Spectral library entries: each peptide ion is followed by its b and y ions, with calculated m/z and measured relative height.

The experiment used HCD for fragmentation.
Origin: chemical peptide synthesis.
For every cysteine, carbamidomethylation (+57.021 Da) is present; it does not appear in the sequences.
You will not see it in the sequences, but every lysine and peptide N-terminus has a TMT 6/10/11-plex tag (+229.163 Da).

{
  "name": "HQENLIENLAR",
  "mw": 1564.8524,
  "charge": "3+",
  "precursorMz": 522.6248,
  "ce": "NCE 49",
  "peaks": [[175.119, 47, "y1"], [184.118, 14, "b1^2"], [246.156, 11, "y2"], [248.147, 36, "b2^2"], [312.669, 23, "b3^2"], [359.240, 4, "y3"], [367.229, 100, "b1"], [369.690, 24, "b4^2"], [426.232, 2, "b5^2"], [473.283, 23, "y4"], [495.288, 27, "b2"], [602.326, 34, "y5"], [624.330, 17, "b3"], [715.410, 15, "y6"], [738.373, 25, "b4"], [828.494, 3, "y7"], [851.457, 2, "b5"], [942.537, 2, "y8"]]
}

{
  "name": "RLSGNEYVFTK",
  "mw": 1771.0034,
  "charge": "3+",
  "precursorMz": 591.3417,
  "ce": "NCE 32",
  "peaks": [[193.639, 1, "b1^2"], [312.700, 5, "y3^2"], [322.208, 1, "b4^2"], [376.276, 28, "y1"], [379.230, 5, "b5^2"], [386.271, 1, "b1"], [443.751, 74, "b6^2"], [477.323, 58, "y2"], [525.282, 91, "b7^2"], [574.817, 71, "b8^2"], [624.392, 100, "y3"], [648.351, 22, "b9^2"], [698.875, 5, "b10^2"], [723.460, 32, "y4"], [757.452, 3, "b5"], [886.494, 27, "b6"], [1015.566, 1, "y6"], [1049.558, 20, "b7"], [1148.626, 10, "b8"], [1295.695, 1, "b9"]]
}

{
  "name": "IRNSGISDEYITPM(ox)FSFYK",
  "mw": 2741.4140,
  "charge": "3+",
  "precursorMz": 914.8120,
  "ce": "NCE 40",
  "peaks": [[250.181, 2, "b2^2"], [307.203, 2, "b3^2"], [343.254, 6, "b1"], [376.276, 48, "y1"], [379.230, 3, "b5^2"], [435.772, 4, "b6^2"], [479.288, 4, "b7^2"], [499.355, 5, "b2"], [534.275, 2, "y6^2"], [536.801, 100, "b8^2"], [539.339, 48, "y2"], [582.802, 1, "y7^2"], [601.322, 80, "b9^2"], [682.854, 34, "b10^2"], [686.407, 31, "y3"], [700.430, 2, "b4"], [739.396, 6, "b11^2"], [757.452, 4, "b5"], [773.440, 43, "y4"], [789.920, 2, "b12^2"], [870.536, 4, "b6"], [920.508, 32, "y5"], [957.568, 3, "b7"], [1067.543, 2, "y6"], [1072.595, 54, "b8"], [1164.596, 3, "y7"], [1201.637, 44, "b9"], [1364.701, 12, "b10"], [1477.785, 2, "b11"]]
}

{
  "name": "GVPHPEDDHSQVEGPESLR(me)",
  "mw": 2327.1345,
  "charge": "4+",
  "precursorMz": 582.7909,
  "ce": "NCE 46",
  "peaks": [[189.135, 17, "y1"], [287.192, 17, "b1"], [302.219, 2, "y2"], [308.177, 3, "y5^2"], [310.690, 9, "b4^2"], [386.260, 100, "b2"], [389.251, 11, "y3"], [405.198, 2, "b9^3"], [423.737, 3, "b6^2"], [434.209, 1, "b10^3"], [481.251, 5, "b7^2"], [483.313, 8, "b3"], [518.293, 6, "y4"], [538.764, 22, "b8^2"], [607.294, 3, "b9^2"], [615.346, 6, "y5"], [620.372, 24, "b4"], [650.810, 2, "b10^2"], [672.367, 15, "y6"], [801.410, 8, "y7"], [900.479, 3, "y8"], [1076.521, 2, "b8"], [1115.569, 1, "y10"]]
}

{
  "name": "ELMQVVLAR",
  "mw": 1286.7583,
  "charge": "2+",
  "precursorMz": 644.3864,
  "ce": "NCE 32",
  "peaks": [[175.119, 62, "y1"], [246.156, 6, "y2"], [343.221, 1, "y6^2"], [359.213, 38, "b1"], [458.309, 7, "y4"], [472.297, 22, "b2"], [557.377, 7, "y5"], [603.337, 23, "b3"], [685.436, 14, "y6"], [731.396, 55, "b4"], [816.476, 27, "y7"], [830.464, 71, "b5"], [929.533, 100, "b6"], [1042.617, 28, "b7"], [1113.654, 18, "b8"]]
}

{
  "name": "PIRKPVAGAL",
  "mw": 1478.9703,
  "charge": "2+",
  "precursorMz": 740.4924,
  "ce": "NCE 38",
  "peaks": [[132.102, 8, "y1"], [440.307, 12, "b2"], [520.843, 8, "y8^2"], [525.863, 11, "b5^2"], [575.397, 87, "b6^2"], [596.408, 42, "b3"], [610.916, 70, "b7^2"], [639.427, 100, "b8^2"], [674.945, 83, "b9^2"], [884.577, 20, "y7"], [1040.678, 10, "y8"]]
}

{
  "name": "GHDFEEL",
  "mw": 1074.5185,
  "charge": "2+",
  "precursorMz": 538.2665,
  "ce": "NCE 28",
  "peaks": [[132.102, 7, "y1"], [261.145, 4, "y2"], [343.677, 26, "b4^2"], [390.187, 1, "y3"], [408.198, 78, "b5^2"], [424.251, 8, "b2"], [472.719, 100, "b6^2"], [539.278, 26, "b3"], [686.346, 13, "b4"], [815.389, 21, "b5"], [944.431, 4, "b6"]]
}

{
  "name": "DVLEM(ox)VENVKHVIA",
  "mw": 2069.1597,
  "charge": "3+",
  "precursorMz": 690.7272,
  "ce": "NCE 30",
  "peaks": [[345.197, 8, "b1"], [439.266, 33, "y4"], [505.321, 17, "y7^2"], [557.350, 25, "b3"], [686.392, 33, "b4"], [796.524, 42, "y5"], [816.458, 100, "b10^2"], [833.428, 33, "b5"], [884.987, 8, "b11^2"], [895.593, 8, "y6"], [1009.636, 25, "y7"], [1061.539, 17, "b7"]]
}

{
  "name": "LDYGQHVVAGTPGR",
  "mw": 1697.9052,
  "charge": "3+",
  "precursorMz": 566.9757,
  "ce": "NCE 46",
  "peaks": [[175.119, 30, "y1"], [232.140, 2, "y2"], [329.193, 22, "y3"], [343.254, 21, "b1"], [430.241, 3, "y4"], [458.281, 100, "b2"], [472.245, 8, "b6^2"], [487.262, 11, "y5"], [521.780, 1, "b7^2"], [558.299, 29, "y6"], [621.345, 34, "b3"], [657.368, 49, "y7"], [678.366, 65, "b4"], [756.436, 17, "y8"], [806.425, 84, "b5"], [893.495, 3, "y9"], [943.484, 1, "b6"]]
}

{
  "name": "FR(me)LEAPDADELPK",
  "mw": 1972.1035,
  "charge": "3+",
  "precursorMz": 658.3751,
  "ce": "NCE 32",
  "peaks": [[237.168, 18, "y2^2"], [293.710, 3, "y3^2"], [376.276, 10, "y1"], [395.245, 7, "b4^2"], [430.763, 6, "b5^2"], [473.328, 100, "y2"], [479.290, 2, "b6^2"], [536.803, 42, "b7^2"], [557.303, 1, "y8^2"], [572.322, 6, "b8^2"], [586.413, 9, "y3"], [629.835, 47, "b9^2"], [694.356, 68, "b10^2"], [715.455, 10, "y4"], [750.898, 39, "b11^2"], [789.482, 1, "b4"], [830.482, 5, "y5"], [860.519, 4, "b5"], [901.519, 12, "y6"], [1072.599, 3, "b7"], [1113.599, 2, "y8"], [1184.636, 2, "y9"], [1258.663, 3, "b9"], [1313.679, 1, "y10"], [1387.706, 6, "b10"], [1500.790, 4, "b11"]]
}

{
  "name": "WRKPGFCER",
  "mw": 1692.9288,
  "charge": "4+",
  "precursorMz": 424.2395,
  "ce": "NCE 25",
  "peaks": [[175.119, 55, "y1"], [286.679, 17, "b2^2"], [304.162, 10, "y2"], [306.134, 5, "y4^2"], [310.541, 35, "b3^3"], [361.899, 7, "b5^3"], [383.171, 30, "y6^2"], [410.922, 11, "b6^3"], [416.250, 9, "b1"], [464.192, 35, "y3"], [464.265, 20, "b7^3"], [507.280, 100, "b8^3"], [561.800, 8, "y7^2"], [611.261, 16, "y4"], [668.282, 27, "y5"], [765.335, 58, "y6"]]
}